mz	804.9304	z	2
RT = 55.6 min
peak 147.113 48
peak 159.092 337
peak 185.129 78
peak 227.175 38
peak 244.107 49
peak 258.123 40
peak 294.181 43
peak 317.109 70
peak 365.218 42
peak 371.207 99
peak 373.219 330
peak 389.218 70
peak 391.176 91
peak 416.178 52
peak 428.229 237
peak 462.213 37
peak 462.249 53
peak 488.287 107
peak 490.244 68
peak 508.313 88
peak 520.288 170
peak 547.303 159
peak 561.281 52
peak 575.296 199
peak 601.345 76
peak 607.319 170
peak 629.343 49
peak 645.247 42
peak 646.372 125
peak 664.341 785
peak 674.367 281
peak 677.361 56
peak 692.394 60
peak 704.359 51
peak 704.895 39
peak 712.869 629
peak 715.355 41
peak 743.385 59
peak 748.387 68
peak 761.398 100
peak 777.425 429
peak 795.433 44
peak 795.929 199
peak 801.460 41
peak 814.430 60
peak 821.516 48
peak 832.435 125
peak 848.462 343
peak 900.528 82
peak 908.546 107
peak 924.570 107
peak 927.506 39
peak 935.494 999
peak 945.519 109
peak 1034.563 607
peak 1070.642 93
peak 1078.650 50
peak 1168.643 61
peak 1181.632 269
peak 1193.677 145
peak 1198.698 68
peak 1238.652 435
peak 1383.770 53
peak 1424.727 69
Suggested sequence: LAWGFVSALGSFPTR (almost certain)
Monoisotopic mass: 1607.8460 Da
Peak identities:
immonium W	159.09
b2	185.13
internal WG	244.11
internal AW	258.12
b3	371.21
y3	373.22
y7++	389.22
internal WGF	391.18
b4	428.23
internal AWGF	462.21
internal WGFV	490.24
y4	520.29
a5	547.30
b5	575.30
y5	607.32
a6	646.37
y6	664.34
b6	674.37
y13-NH3++	704.36
y13++	712.87
b7-H2O	743.39
y14++	748.39
b7	761.40
y7	777.43
prec-H2O++	795.93
b8-H2O	814.43
b8	832.44
y8	848.46
b9-H2O	927.51
y9	935.49
b9	945.52
y10	1034.56
y11	1181.63
y12	1238.65
y13	1424.73

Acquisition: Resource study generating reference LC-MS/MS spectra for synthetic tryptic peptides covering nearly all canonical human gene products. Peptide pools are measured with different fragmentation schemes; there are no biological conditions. The peptide ions were fragmented by HCD. Source: synthetic peptides.